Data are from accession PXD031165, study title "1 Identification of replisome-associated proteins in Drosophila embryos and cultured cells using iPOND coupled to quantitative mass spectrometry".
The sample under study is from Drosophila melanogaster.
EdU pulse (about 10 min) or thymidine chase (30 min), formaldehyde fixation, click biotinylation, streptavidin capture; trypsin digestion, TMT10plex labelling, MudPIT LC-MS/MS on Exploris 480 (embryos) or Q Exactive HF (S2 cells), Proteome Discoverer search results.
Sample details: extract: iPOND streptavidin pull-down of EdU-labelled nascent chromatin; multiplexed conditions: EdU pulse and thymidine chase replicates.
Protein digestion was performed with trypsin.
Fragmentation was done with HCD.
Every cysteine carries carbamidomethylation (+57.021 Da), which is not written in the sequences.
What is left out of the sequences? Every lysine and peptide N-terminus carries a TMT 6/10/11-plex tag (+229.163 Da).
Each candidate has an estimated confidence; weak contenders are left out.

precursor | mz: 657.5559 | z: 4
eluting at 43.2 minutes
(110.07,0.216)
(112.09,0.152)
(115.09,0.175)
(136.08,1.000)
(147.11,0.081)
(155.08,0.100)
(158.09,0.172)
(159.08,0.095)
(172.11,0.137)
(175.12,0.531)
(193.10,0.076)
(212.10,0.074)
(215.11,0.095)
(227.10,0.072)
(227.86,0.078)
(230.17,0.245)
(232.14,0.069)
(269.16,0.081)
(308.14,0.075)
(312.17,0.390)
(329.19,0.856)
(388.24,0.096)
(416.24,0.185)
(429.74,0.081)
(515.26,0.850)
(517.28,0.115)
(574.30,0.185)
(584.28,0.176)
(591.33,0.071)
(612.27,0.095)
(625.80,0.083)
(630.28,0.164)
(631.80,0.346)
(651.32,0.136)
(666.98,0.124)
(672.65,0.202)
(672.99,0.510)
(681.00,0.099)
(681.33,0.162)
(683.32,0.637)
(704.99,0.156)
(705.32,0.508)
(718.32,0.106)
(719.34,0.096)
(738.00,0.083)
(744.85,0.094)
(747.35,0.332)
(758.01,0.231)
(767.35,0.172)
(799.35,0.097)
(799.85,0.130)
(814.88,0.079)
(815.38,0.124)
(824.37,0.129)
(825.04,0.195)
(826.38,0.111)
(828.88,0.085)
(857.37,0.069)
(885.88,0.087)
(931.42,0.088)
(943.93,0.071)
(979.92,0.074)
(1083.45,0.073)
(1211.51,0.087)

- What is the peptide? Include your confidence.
  GETGQRGDYGDAGYQGRDGEPGR
Est. probability: 99%

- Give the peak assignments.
  112.09 imm. R-NH3
136.08 imm. Y
155.08 int. PG
158.09 y(1)-NH3
159.08 int. TG
175.12 y(1)
215.11 y(2)-NH3
227.10 int. EP
230.17 intact tag
232.14 y(2)
312.17 y(3)-NH3
329.19 y(3)
388.24 a(2)
416.24 b(2)
429.74 b(6)++
515.26 y(5)
517.28 b(3)
574.30 b(4)
612.27 y(6)-H2O
625.80 b(10)++
630.28 y(6)
631.80 y(12)++
683.32 b(11)++
704.99 b(18)+++
738.00 y(21)+++
747.35 b(13)++
799.35 y(15)++
799.85 y(15)++ 13C
826.38 y(8)-NH3
828.88 b(14)++

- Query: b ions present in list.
  b2, b3, b4, b6, b10, b11, b13, b14 and b18.

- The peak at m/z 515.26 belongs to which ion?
  m/z 515.26 is due to y(5), that is, the last 5 residues (GEPGR), charge 1+.